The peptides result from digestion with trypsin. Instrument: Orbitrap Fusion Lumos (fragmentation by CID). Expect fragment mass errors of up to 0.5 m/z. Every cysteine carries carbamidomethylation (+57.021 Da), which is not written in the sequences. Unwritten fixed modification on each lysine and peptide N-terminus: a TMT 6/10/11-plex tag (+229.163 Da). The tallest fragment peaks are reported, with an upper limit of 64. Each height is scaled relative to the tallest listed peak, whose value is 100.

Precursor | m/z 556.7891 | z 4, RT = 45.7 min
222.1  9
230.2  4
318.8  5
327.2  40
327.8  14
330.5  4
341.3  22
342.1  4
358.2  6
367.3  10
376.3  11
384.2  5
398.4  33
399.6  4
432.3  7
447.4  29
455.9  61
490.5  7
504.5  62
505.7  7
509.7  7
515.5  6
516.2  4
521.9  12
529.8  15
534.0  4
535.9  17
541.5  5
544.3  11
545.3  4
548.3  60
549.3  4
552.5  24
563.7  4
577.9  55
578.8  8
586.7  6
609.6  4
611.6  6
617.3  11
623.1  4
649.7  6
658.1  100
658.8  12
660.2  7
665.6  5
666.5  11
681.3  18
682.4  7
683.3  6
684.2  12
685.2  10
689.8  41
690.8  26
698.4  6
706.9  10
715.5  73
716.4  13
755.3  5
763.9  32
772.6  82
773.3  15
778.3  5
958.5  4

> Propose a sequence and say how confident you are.
QWHNDCFNCKK
Match confidence: high

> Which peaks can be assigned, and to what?
341.3: b3++ | 367.3: y2++ | 376.3: y1 | 398.4: b4++ | 455.9: b5++ | 504.5: y4++ | 535.9: b6++ | 544.3: b2 | 545.3: b2 isotope | 552.5: precursor-H2O++++ | 577.9: y5++ | 617.3: b10+++ or y10-H2O+++ | 658.1: y6++ | 666.5: b8++ | 681.3: b3 | 682.4: b3 isotope | 715.5: y7++ or y2-H2O | 772.6: y8++

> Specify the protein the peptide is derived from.
Four and a half LIM domains protein 2 (FHL2, Q14192), residues 243 to 253.

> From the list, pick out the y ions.
y1, y2, y4, y5, y6 and y8.

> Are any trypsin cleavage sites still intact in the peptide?
The sequence shows 1: after K10.

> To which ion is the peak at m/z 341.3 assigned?
Peak m/z 341.3 -> b3++: the first 3 residues (QWH), charge 2+.